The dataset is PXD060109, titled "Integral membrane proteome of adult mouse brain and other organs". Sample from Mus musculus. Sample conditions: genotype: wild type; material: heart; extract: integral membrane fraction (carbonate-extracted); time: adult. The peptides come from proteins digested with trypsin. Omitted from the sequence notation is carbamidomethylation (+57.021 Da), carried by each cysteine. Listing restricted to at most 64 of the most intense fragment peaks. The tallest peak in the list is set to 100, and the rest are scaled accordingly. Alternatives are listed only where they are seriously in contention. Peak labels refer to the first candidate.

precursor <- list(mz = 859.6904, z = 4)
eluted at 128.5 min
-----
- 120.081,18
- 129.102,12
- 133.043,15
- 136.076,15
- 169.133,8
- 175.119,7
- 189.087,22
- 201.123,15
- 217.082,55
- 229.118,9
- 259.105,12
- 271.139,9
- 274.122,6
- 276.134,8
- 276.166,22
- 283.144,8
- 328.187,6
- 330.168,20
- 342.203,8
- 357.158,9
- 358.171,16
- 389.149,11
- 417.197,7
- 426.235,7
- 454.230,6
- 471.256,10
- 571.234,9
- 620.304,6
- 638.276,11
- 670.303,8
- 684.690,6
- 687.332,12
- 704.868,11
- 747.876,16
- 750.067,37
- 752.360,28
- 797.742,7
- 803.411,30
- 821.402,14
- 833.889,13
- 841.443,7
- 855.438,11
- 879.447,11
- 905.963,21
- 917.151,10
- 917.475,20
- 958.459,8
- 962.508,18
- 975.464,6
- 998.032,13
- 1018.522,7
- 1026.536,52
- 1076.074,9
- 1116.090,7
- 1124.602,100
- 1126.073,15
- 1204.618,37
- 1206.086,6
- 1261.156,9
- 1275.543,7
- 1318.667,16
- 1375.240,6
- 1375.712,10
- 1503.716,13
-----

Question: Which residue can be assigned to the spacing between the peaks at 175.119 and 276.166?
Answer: The difference is 101.047, which corresponds to threonine (T), residue mass 101.048.

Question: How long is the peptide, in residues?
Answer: 31 residues.

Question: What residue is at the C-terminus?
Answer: Arginine (R)

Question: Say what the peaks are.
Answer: 175.119 y1; 276.166 y2; 747.876 y12(2+); 855.438 y14(2+); 905.963 y15(2+); 962.508 y16(2+); 998.032 y17(2+); 1026.536 y18(2+); 684.690 y18(3+); 1076.074 y19(2+); 1124.602 y20(2+); 750.067 y20(3+); 1204.618 y21(2+); 803.411 y21(3+); 1318.667 y23(2+); 879.447 y23(3+); 917.151 y24(3+); 217.082 b2; 330.168 b3; 417.197 b4; 687.332 b7; 1116.090 y20-NH3(2+); 571.234 b6-NH3; 670.303 b7-NH3; 189.087 a2; 201.123 internal-LS; 229.118 internal-ID; 259.105 internal-SGN; 271.139 internal-GNV; 274.122 internal-IC; 328.187 internal-VID; 342.203 internal-IDI; 357.158 internal-CPV; 358.171 internal-SGNV; 389.149 internal-DIC; 120.081 F immonium; 133.043 C(cam) immonium; 136.076 Y immonium

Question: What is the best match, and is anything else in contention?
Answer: {"SELSGNVIDICPVGALTSKPYAFTARPWETR": "99%"}